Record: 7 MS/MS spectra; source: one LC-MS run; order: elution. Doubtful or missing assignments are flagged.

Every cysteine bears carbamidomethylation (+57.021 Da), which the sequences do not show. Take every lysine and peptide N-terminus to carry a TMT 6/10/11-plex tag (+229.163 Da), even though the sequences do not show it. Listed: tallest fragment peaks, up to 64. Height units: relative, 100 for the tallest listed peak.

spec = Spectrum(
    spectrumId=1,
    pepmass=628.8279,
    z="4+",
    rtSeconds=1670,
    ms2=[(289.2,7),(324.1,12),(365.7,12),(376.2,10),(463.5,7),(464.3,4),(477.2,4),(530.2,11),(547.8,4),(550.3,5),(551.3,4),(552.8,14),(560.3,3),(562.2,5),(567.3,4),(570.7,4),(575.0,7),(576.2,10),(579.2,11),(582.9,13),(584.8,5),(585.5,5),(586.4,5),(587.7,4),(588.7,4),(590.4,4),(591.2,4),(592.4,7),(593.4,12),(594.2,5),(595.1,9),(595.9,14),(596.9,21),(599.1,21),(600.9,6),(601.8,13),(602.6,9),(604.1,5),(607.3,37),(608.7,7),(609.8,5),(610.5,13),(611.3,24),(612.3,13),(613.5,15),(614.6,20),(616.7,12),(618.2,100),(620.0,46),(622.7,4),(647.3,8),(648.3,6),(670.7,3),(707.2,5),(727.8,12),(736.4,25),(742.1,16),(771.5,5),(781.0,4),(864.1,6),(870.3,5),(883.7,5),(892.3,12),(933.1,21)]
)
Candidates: unidentified

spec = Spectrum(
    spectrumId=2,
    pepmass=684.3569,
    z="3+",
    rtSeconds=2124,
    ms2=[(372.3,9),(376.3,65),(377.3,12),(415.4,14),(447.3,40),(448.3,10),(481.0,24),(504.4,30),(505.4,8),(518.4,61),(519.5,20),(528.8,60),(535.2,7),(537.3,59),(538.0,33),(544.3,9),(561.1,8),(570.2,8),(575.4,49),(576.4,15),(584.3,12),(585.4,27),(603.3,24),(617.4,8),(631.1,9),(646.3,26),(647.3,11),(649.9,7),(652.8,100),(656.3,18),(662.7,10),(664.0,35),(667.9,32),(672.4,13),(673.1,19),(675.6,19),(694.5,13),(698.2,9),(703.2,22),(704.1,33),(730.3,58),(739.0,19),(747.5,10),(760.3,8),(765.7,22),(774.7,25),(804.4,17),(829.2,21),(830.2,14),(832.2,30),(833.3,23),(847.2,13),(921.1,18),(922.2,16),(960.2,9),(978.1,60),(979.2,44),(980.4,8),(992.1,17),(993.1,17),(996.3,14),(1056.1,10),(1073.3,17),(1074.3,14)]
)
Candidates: unknown

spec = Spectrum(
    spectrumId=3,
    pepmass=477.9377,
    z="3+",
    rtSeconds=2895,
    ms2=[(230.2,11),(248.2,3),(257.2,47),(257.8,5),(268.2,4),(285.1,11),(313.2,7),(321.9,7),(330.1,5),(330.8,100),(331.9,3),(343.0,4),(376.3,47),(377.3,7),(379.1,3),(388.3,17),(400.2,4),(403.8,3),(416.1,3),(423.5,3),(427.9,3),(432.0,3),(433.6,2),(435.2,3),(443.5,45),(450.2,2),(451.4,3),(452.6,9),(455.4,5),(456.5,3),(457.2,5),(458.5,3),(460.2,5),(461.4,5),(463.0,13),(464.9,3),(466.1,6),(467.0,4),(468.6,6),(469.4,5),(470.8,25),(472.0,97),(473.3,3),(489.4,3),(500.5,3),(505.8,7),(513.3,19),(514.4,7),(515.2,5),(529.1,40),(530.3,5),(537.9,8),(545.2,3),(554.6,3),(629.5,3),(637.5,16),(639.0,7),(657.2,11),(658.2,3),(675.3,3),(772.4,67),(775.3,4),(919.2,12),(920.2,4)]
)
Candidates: not identified

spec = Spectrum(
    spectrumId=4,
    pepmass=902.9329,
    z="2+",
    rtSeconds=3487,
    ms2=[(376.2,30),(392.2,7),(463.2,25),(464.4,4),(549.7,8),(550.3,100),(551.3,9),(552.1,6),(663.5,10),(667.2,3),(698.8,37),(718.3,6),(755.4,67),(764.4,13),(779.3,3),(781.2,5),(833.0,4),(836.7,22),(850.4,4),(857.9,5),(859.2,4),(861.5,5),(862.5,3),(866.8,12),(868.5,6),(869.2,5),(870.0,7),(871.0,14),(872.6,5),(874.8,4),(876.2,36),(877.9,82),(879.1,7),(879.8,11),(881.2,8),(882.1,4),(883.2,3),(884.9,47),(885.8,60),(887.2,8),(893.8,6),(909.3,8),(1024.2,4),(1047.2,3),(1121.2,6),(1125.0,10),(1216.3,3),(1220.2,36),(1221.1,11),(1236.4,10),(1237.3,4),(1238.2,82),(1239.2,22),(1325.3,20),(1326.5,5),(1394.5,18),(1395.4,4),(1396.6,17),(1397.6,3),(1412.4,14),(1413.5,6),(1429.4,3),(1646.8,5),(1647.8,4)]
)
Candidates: no confident match

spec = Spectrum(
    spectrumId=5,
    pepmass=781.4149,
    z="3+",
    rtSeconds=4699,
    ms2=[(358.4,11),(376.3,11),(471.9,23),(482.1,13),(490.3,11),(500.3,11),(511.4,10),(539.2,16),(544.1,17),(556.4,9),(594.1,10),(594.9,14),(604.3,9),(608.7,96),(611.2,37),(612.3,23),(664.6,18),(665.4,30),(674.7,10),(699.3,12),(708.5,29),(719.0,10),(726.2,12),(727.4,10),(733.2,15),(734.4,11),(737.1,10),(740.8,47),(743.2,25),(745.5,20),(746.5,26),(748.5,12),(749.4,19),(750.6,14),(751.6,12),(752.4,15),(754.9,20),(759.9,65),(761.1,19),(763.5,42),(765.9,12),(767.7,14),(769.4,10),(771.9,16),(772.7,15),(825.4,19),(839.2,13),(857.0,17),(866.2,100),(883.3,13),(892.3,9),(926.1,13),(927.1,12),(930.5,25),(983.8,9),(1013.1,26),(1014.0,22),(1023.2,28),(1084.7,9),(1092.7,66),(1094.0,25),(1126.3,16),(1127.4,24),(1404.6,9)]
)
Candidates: unknown

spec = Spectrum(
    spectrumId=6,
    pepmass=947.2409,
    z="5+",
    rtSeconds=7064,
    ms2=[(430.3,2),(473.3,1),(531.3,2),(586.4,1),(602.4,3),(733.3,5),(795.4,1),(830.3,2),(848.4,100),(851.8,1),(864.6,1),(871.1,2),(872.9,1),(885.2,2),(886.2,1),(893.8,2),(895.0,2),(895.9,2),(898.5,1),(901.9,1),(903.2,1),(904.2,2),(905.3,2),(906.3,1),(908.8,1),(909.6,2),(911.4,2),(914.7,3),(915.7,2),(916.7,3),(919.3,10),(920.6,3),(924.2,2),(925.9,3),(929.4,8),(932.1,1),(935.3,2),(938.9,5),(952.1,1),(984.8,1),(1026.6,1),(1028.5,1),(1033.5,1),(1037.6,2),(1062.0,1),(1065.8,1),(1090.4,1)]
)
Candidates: none found

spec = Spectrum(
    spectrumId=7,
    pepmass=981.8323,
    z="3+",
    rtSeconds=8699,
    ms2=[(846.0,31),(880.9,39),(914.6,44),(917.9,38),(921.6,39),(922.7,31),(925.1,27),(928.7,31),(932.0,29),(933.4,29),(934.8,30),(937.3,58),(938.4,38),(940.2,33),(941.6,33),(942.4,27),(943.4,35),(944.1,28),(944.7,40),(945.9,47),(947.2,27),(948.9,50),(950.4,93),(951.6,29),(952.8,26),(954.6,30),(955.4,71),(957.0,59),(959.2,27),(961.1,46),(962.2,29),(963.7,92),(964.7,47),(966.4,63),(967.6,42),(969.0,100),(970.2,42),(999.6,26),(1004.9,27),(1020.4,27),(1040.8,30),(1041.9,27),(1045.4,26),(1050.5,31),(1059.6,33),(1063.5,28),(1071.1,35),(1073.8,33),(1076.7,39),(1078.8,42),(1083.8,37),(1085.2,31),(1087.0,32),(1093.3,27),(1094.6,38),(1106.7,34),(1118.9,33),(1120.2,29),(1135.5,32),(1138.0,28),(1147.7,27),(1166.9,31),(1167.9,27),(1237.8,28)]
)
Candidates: no reliable match

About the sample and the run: Species sampled: Homo sapiens. Conditions of this sample: run type: fraction series; material: hiPSC-derived pancreatic endocrine cells and adult pancreatic islets (mixed in TMT pool); extract: basic pH reversed-phase peptide fraction. Proteolysis was carried out with trypsin. Data were collected with CID fragmentation on Orbitrap Fusion. Fragments were measured at unit resolution, so match them within 0.5 m/z.